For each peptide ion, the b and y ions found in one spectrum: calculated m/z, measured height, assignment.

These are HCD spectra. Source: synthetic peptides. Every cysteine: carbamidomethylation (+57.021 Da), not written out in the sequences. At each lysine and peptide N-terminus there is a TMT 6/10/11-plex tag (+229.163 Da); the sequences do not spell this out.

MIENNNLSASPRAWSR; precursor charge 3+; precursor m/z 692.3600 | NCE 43
175.119 100 y1
262.151 14 y2
338.188 3 y5^2
361.211 90 b1
386.714 9 y6^2
430.230 6 y7^2
448.230 15 y3
465.749 3 y8^2
474.295 76 b2
509.265 3 y9^2
519.267 26 y4
565.807 4 y10^2
603.337 63 b3
622.828 5 y11^2
679.850 5 y12^2
717.380 58 b4
736.871 12 y13^2
772.421 4 y6
831.423 39 b5
857.935 6 y15^2
859.453 4 y7
945.466 23 b6
950.980 6 b15^2
1017.522 6 y9

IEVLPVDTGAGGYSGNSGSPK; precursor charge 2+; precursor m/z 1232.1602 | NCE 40
343.254 23 b1
376.276 13 y1
472.297 100 b2
473.328 51 y2
560.361 6 y3
571.365 64 b3
617.382 9 y4
684.449 32 b4
704.414 7 y5
781.502 3 b5
818.457 2 y6
875.478 5 y7
880.570 2 b6
962.510 7 y8
995.597 6 b7
1125.574 2 y9
1182.595 2 y10
1239.617 5 y11
1310.654 1 y12
1367.675 1 y13
1468.723 4 y14
1583.750 2 y15
1779.871 3 y17

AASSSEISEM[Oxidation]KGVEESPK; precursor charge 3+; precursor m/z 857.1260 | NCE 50
301.207 100 b1
345.205 6 y4^2
372.244 60 b2
376.276 38 y1
459.276 40 b3
473.328 79 y2
546.308 30 b4
560.361 18 y3
633.341 35 b5
762.383 66 b6
818.446 5 y5
875.467 18 b7
876.466 8 b13^2
962.499 12 b8
1091.542 4 b9

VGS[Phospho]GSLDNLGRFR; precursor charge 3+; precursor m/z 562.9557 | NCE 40
175.119 33 y1
268.159 4 y4^2
322.187 11 y2
324.701 10 y5^2
329.239 14 b1
381.722 100 y6^2
386.260 8 b2
439.236 5 y7^2
495.778 3 y8^2
535.310 7 y4
539.294 1 y9^2
567.804 6 y10^2
648.394 2 y5
697.312 1 b5
762.437 4 y6
877.464 1 y7

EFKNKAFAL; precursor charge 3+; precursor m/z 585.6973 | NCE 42
132.102 16 y1
203.139 15 y2
359.213 100 b1
432.273 15 b3^2
489.295 25 b4^2
506.281 29 b2
667.924 12 b5^2
703.442 8 b6^2
776.976 4 b7^2
778.502 15 y5
863.539 5 b3
892.545 17 y6
977.582 5 b4

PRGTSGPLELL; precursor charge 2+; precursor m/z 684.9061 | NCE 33
132.102 3 y1
245.186 9 y2
393.227 2 b6^2
441.753 6 b7^2
498.295 14 b8^2
562.817 100 b9^2
619.359 38 b10^2
641.387 1 y6
728.419 1 y7
785.447 3 b6
995.584 4 b8
1124.626 11 b9

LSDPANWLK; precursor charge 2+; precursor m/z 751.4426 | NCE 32
343.254 16 b1
376.276 24 y1
430.286 7 b2
489.360 11 y2
545.313 100 b3
642.366 1 b4
675.439 7 y3
713.403 4 b5
789.482 5 y4
827.446 8 b6
860.519 2 y5
957.572 59 y6
1013.525 5 b7
1072.599 3 y7
1126.609 5 b8
1159.631 7 y8

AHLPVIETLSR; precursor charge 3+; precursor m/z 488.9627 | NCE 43
175.119 16 y1
219.637 10 b2^2
262.151 6 y2
276.179 9 b3^2
301.207 55 b1
324.705 8 b4^2
374.239 3 b5^2
375.235 4 y3
438.266 100 b2
476.283 17 y4
551.350 32 b3
605.325 15 y5
718.409 21 y6
817.478 8 y7
914.531 5 y8

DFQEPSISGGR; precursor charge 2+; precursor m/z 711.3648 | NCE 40
175.119 40 y1
232.140 6 y2
289.162 13 y3
345.197 100 b1
376.194 20 y4
489.278 9 y5
492.266 40 b2
576.310 5 y6
620.324 54 b3
673.363 100 y7
749.367 62 b4
802.405 10 y8
846.419 6 b5
930.464 7 y9
933.452 16 b6
1046.536 2 b7
1077.532 30 y10

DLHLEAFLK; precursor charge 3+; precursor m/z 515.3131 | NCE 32
298.174 97 b3^2
318.718 3 y3^2
345.197 17 b1
354.716 38 b4^2
376.276 49 y1
419.237 100 b5^2
454.756 91 b6^2
458.281 28 b2
489.360 63 y2
528.290 10 b7^2
543.829 2 y7^2
595.340 68 b3
600.371 3 y8^2
636.428 55 y3
707.465 60 y4
836.508 35 y5
908.504 3 b6
949.592 8 y6

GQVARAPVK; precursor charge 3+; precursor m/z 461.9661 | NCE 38
286.702 30 y3^2
371.232 75 b5^2
376.276 96 y1
406.751 9 b6^2
415.250 39 b2
435.790 5 y6^2
475.344 25 y2
485.324 13 y7^2
504.811 7 b8^2
514.319 77 b3
549.353 6 y8^2
572.397 100 y3
585.356 22 b4
643.434 33 y4

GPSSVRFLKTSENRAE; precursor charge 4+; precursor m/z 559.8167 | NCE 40
148.060 5 y1
219.098 2 y2
287.192 5 b1
407.243 6 b6^2
471.276 4 b3
477.634 3 b9^3
489.242 10 y4
511.317 2 b10^3
527.297 3 y11^3
558.308 14 b4
560.319 100 y12^3
582.315 8 y8^2
583.342 11 b12^3
618.284 1 y5
621.356 8 b13^3
638.857 7 y9^2
650.692 6 y15^3
657.377 3 b5
705.316 3 y6
712.391 10 y10^2
806.364 4 y7

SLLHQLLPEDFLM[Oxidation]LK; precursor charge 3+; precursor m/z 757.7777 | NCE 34
340.718 11 b4^2
376.276 20 y1
404.748 100 b5^2
430.286 2 b2
461.290 85 b6^2
489.360 15 y2
517.832 27 b7^2
543.370 8 b3
619.339 19 y8^2
630.879 4 b9^2
636.395 12 y3
675.881 2 y9^2
680.429 14 b4
688.393 6 b10^2
749.479 7 y4
761.927 6 b11^2
808.488 6 b5
818.469 2 b12^2
891.987 2 b13^2
896.548 4 y5
921.572 9 b6
1011.575 3 y6
1034.656 14 b7
1140.617 2 y7
1237.670 19 y8

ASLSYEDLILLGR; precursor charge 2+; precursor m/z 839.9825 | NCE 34
175.119 38 y1
232.140 12 y2
301.207 50 b1
388.239 38 b2
458.309 12 y4
501.323 38 b3
588.355 25 b4
684.477 100 y6
799.504 12 y7
880.461 12 b6
995.488 62 b7
1108.572 25 b8
1178.642 12 y10
1221.656 12 b9
1378.758 12 y12